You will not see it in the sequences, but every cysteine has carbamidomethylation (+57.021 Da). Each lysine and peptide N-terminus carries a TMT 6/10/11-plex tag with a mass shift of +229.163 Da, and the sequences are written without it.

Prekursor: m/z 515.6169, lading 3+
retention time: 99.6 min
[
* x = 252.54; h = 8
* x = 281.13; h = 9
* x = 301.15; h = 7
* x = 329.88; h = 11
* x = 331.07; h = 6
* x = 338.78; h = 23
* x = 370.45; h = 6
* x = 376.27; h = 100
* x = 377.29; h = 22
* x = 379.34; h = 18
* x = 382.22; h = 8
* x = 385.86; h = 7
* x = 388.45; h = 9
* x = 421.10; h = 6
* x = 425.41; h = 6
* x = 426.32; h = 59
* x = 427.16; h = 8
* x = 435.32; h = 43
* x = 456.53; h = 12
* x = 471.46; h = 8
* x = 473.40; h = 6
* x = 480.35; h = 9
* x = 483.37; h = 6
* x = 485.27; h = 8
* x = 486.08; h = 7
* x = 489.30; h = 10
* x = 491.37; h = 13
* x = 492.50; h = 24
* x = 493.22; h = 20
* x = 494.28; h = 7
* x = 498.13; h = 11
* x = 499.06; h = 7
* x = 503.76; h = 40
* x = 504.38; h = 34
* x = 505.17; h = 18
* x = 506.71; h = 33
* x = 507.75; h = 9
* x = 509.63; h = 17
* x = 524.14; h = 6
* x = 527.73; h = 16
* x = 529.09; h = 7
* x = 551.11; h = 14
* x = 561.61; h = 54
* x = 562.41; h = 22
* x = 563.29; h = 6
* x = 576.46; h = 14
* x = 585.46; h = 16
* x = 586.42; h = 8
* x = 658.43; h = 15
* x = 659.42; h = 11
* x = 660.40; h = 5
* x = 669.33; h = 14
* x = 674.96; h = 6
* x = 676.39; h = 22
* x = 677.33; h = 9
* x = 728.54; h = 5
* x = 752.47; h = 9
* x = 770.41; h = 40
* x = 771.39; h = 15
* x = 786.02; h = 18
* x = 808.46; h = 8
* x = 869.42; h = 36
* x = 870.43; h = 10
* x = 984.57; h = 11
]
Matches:
- EFYTVDGQK | high
Elemental formula: C65[13C]8H111N13[15N]2O21; Calculated monoisotopic mass: 1543.8288 Da; Precursor mass error: +0.0 ppm; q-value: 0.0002; Protein: Cell surface hyaluronidase CEMIP2 (CEMIP2, Q9UHN6); Residues: 382-390; Species: Homo sapiens; Precursor neutral mass: 1543.829 Da; Residues the ladder does not order: E1-Y3
Matched peaks: 376.27 y1 | 426.32 b5-H2O++ | 435.32 b5++ | 770.41 b4 | 869.42 b5 | 504.38 y2 | 338.78 y4++ | 377.29 y1 M+1 | 676.39 y4 | 493.22 b6++ | 379.34 y5-H2O++ | 509.63 p-H2O+++ | 771.39 b4 M+1 | 658.43 y4-H2O | 576.46 b8-H2O++ | 669.33 b3 | 329.88 y4-H2O++ | 984.57 b6 | 870.43 b5 M+1 | 388.45 y5++ | 677.33 y4 M+1 | 385.86 b4++

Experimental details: Organism(s): Homo sapiens. Enzyme: trypsin. The measurements used Orbitrap Fusion as the mass spectrometer and CID for fragmentation. Low-resolution MS/MS; allow 0.5 m/z on fragment masses.